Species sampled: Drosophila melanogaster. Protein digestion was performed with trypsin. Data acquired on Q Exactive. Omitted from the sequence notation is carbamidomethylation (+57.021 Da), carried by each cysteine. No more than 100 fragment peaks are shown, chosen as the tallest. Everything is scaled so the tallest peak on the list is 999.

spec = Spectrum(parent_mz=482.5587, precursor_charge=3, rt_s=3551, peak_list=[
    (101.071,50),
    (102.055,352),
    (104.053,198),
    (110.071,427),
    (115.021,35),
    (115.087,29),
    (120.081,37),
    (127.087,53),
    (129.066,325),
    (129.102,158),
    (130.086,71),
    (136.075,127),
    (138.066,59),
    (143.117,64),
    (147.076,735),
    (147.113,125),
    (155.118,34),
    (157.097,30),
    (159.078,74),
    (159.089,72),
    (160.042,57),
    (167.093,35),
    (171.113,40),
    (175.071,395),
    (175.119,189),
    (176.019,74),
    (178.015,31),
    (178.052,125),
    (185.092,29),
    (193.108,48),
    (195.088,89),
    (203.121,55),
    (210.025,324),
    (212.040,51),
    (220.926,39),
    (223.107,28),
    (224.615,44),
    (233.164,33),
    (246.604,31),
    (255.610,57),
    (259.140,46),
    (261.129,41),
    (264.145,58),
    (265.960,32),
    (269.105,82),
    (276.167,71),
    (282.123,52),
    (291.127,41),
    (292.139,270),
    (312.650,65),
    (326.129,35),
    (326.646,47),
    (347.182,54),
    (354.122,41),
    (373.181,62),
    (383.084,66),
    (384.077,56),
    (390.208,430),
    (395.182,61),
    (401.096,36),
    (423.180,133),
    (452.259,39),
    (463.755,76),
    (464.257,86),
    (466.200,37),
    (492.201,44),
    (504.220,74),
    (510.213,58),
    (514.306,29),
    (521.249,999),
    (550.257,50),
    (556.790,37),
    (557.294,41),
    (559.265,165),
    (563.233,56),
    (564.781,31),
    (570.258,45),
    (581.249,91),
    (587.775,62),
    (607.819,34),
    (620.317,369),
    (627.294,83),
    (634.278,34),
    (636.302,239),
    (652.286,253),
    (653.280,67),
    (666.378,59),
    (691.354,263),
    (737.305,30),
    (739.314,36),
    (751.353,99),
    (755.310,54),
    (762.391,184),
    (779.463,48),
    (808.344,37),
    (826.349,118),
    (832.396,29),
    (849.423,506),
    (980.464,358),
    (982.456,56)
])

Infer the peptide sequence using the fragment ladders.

For precursor m/z 482.5587 and charge 3+: neutral mass 1444.654 Da.

Take water plus a proton (19.018) as the start and read the y series from the C-terminus:
y1 175.119: +156.101 = R
y2 276.167: +101.048 = T
y3 390.208: +114.041 = N
y4 521.249: +131.041 = M
y5 620.317: +99.068 = V
y6 691.354: +71.037 = A
y7 762.391: +71.037 = A
y8 849.423: +87.032 = S
y9 980.464: +131.041 = M
Difference between MH+ and the last y ion: 465.20 = a gap, not read here

The b series is read from the N-terminus and starts from a proton (1.007):
b2 175.071: +174.064 = perhaps S + S
b? 466.200: +291.129 = a mass that would fit Q + Y
b? 755.310: +289.110 = a gap, not read here
b? 826.349: +71.039 = A

So far the sequence reads [gap 174.064][gap 291.129]MSAAVMNTR, with masses in place of the unread parts.

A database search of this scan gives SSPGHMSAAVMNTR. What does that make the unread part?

- SS: calculated 174.064, observed 174.064
- PGH: calculated 291.133, observed 291.129
Calculated mass 1444.655 Da; observed 1444.654 Da.

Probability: 0.99
Identified fragments: 104.053: immonium M | 110.071: immonium H | 143.117: AV-CO internal | 147.076: a2 | 157.097: SP-CO internal | 159.078: SA internal | 167.093: GH-CO internal | 171.113: AV internal | 175.071: b2 | 175.119: y1 | 185.092: SP internal | 195.088: GH internal | 259.140: y2-NH3 | 261.129: y4^2 | 269.105: HM internal | 276.167: y2 | 292.139: PGH internal | 326.129: GHM internal | 373.181: y3-NH3 | 390.208: y3 | 423.180: PGHM internal | 466.200: b5 | 504.220: y4-NH3 | 510.213: PGHMS internal | 521.249: y4 | 550.257: y10-H2O^2 | 559.265: y10^2 | 581.249: PGHMSA internal | 587.775: y11^2 | 620.317: y5 | 627.294: y12-H2O^2 | 636.302: y12^2 | 691.354: y6 | 737.305: b8-H2O | 755.310: b8 | 762.391: y7 | 808.344: b9-H2O | 826.349: b9 | 832.396: y8-NH3 | 849.423: y8 | 980.464: y9